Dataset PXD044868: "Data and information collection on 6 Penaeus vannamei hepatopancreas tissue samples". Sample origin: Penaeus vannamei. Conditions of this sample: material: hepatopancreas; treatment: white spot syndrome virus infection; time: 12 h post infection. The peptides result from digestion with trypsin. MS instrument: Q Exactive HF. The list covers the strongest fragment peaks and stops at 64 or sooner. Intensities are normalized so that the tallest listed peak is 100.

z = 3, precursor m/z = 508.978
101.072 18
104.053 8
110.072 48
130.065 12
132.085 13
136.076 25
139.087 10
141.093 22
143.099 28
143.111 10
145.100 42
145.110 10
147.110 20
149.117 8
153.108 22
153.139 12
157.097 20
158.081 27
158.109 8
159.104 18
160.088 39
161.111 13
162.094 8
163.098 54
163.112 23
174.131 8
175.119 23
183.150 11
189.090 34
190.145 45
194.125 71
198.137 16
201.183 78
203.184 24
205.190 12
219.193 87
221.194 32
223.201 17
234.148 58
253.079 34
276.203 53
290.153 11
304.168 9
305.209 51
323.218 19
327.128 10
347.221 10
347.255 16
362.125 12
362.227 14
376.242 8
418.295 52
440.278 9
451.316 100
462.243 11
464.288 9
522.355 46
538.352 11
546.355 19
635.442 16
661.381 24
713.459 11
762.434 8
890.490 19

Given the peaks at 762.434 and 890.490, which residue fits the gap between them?
The residue matching the gap of 128.056 is glutamine (Q), residue mass 128.059.

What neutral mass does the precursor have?
The neutral mass is 1523.912 Da, from (m/z − 1.00728) × 3.

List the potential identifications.
[+304.2054]-IQDTQLAK[+304.2054]
Probability correct: 99%

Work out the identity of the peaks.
{"Imm-Q": 101.072, "b1": 418.295, "y1": 451.316, "y2": 522.355, "b2": 546.355, "y3": 635.442, "b3": 661.381, "b4": 762.434, "b5": 890.490}

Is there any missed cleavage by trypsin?
No, none.

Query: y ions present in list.
y1, y2 and y3.

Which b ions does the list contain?
b1, b2, b3, b4 and b5.